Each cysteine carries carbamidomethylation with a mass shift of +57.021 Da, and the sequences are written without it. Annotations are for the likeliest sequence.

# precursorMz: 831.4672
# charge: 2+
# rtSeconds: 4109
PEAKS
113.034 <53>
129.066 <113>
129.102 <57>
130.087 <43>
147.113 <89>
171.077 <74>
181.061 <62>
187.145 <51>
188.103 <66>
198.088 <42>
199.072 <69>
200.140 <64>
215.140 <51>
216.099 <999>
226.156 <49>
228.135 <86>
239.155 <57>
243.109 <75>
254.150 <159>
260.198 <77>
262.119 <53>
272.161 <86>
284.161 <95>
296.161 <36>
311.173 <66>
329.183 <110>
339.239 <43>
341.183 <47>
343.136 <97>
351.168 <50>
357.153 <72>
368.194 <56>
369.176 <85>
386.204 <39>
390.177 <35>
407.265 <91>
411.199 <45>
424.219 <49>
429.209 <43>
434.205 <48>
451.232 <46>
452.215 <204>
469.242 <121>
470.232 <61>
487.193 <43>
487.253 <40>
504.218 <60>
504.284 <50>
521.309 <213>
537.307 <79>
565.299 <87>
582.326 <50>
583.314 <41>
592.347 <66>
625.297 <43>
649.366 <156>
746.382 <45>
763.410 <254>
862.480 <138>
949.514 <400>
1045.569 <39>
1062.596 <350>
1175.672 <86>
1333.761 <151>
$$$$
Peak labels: 147.113 y1, 260.198 y2, 407.265 y3, 521.309 y4, 592.347 y5, 649.366 y6, 763.410 y7, 862.480 y8, 949.514 y9, 1062.596 y10, 1175.672 y11, 1333.761 y13, 216.099 b2, 329.183 b3, 386.204 b4, 487.253 b5, 129.102 y1-H2O, 130.087 y1-NH3, 504.284 y4-NH3, 746.382 y7-NH3, 1045.569 y10-NH3, 198.088 b2-H2O, 199.072 b2-NH3, 311.173 b3-H2O, 368.194 b4-H2O, 369.176 b4-NH3, 469.242 b5-H2O, 582.326 b6-H2O, 583.314 b6-NH3, 188.103 a2, 129.066 internal GA, 187.145 internal TI-CO, 200.140 internal NL-CO, 215.140 internal TI, 228.135 internal NL, 243.109 internal NGA, 254.150 internal LGT-H2O, 262.119 internal NF, 272.161 internal LGT, 357.153 internal NGAN, 390.177 internal GANF
Ranked matches: {"TNLGTILSVNGANFLK": "99%"}
Mods: none
Formula: C74H124N20O23
Theoretical neutral mass: 1660.9148 Da
Precursor mass error: +3.0 ppm
Matched intensity: 77%
Bond coverage: 14 of 15
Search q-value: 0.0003
Order not fixed by the main ion series: T1-N2

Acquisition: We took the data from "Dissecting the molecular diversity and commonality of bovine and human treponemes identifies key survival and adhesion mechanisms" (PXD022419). Sample conditions: material: cell pellet. Digestion: trypsin. Data were collected on Q Exactive.